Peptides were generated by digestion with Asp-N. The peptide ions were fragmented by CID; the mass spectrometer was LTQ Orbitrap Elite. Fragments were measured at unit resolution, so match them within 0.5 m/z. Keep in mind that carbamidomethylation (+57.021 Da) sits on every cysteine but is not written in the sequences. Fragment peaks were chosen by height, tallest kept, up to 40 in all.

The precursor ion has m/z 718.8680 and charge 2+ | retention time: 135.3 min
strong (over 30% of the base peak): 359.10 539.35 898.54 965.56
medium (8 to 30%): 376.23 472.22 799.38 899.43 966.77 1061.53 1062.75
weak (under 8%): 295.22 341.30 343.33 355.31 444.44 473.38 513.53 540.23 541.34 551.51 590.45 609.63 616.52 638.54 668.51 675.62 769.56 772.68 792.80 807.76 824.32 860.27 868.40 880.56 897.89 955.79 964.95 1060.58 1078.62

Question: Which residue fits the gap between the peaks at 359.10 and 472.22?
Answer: Delta = 113.12; match: leucine or isoleucine (L/I) (residue mass 113.08).

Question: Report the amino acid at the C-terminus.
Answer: Leucine or isoleucine (L/I).

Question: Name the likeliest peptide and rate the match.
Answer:
* DGWIPVMVYPFI | 99%

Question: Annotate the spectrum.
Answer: 359.10: b3 | 376.23: y3 | 472.22: b4 | 473.38: b4 13C | 539.35: y4 | 540.23: y4 13C | 541.34: a5 | 769.56: y6 | 799.38: b7 | 868.40: y7 | 880.56: b8-H2O | 898.54: b8 | 899.43: b8 13C | 965.56: y8 | 1060.58: y9-H2O | 1061.53: b9 | 1078.62: y9

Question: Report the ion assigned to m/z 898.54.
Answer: Peak at m/z 898.54, assigned b8: the first 8 residues (DGWIPVMV), charge 1+.

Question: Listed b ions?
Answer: b3, b4, b7, b8 and b9.

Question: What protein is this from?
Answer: Alpha-1,2-mannosyltransferase alg9 (alg9, Q9P7Q9), residues 519 to 530.

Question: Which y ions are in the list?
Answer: y3, y4, y6, y7, y8 and y9.